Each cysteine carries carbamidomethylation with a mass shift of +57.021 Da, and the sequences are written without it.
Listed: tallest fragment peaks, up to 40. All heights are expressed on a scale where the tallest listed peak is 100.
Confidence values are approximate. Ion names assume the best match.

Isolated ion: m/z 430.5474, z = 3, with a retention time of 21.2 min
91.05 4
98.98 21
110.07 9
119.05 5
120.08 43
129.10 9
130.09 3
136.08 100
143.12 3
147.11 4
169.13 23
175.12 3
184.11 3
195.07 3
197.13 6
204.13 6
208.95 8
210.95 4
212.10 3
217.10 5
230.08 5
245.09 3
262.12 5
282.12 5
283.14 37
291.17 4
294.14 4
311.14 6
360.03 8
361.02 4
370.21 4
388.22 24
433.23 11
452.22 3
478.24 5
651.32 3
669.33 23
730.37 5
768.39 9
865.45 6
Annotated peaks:
m/z 147.11: y1
m/z 204.13: y2
m/z 291.17: y3
m/z 388.22: y4
m/z 669.33: y7
m/z 768.39: y8
m/z 865.45: y9
m/z 433.23: y9++
m/z 311.14: b2
m/z 129.10: y1-H2O
m/z 130.09: y1-NH3
m/z 370.21: y4-H2O
m/z 651.32: y7-H2O
m/z 283.14: a2
m/z 169.13: int PV-CO
m/z 184.11: int NP-CO
m/z 197.13: int PV
m/z 212.10: int NP
m/z 262.12: int FN
m/z 282.12: int GSH
m/z 478.24: int PVGSH
m/z 110.07: immonium H
m/z 120.08: immonium F
m/z 136.08: immonium Y
Best hit: YFNPVGSHPSGK - 99%
Precursor mass error: +0.3 ppm; Share of listed intensity explained: 80%; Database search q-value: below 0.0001; Protein: UDP-glucose 4-epimerase (PTTT1_LOCUS38702, A0A8J9SSP5); Organism: Phaeodactylum tricornutum

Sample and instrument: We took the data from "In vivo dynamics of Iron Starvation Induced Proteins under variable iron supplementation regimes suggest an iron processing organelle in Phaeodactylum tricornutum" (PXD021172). The sample is from Phaeodactylum tricornutum. Experimental condition: material: cells. Enzyme: trypsin. For these measurements the instrument was Q Exactive Plus.